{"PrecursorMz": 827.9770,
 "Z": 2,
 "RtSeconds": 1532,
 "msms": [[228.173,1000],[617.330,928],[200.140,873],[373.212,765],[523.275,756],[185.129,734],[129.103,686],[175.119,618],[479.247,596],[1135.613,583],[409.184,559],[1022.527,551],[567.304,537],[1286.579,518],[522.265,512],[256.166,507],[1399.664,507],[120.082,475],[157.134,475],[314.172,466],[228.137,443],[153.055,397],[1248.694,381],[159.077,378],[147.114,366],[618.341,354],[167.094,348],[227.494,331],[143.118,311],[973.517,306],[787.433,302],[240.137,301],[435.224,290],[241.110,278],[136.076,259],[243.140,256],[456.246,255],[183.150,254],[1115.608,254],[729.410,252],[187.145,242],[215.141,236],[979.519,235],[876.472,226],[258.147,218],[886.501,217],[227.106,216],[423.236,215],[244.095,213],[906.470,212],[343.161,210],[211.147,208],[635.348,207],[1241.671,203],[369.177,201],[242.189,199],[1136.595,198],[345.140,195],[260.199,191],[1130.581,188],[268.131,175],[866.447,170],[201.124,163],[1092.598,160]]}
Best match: AIELLTQVGIPFPEK - firm
Modified residues: none | Molecular formula: C78H127N17O22 | Calculated monoisotopic mass: 1653.9342 Da | Matched intensity: 25% | Stretches of unproven order: A1-I2, T6-Q7, G9-I10, P11-F12, P13-E14
Fragment matches:
m/z 617.330: y5
m/z 373.212: y3
m/z 185.129: b2
m/z 129.103: y1-H2O
m/z 120.082: F immonium
m/z 157.134: a2
m/z 314.172: b3
m/z 147.114: y1
m/z 787.433: y7
m/z 1115.608: y10
m/z 258.147: y2-H2O
m/z 886.501: y8

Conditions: Protease used: trypsin. Acquisition details: instrument Q Exactive HF, fragmentation HCD.